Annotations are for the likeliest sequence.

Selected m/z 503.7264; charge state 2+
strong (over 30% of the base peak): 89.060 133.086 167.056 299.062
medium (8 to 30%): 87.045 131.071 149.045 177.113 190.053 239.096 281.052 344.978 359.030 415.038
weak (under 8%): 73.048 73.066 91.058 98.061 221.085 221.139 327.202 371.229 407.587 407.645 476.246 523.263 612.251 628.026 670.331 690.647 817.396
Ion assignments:
* 523.263 = y4
* 670.331 = y5 +F
* 817.396 = y6 +F
* 190.053 = b1 +[Acetyl]-M[Oxidation]
Likeliest peptide: [Acetyl]-M[Oxidation]FFNFSR
Estimated confidence: fairly confident, 90%
Elemental formula: C47H63N11O12S | Error: +0.4 ppm | Share of listed intensity explained: 4% | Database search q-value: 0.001 | Protein: peptidylprolyl isomerase (PF3D7_0812500, Q8IAW1) | Protein's organism: Plasmodium falciparum | Residues whose order the peaks leave open: N4-R7

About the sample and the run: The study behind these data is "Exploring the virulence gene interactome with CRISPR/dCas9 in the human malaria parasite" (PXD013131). Source organism: Plasmodium falciparum 3D7. The sample: strain: 3D7. The enzyme used for digestion was trypsin. Data were collected with HCD fragmentation on Q Exactive HF-X.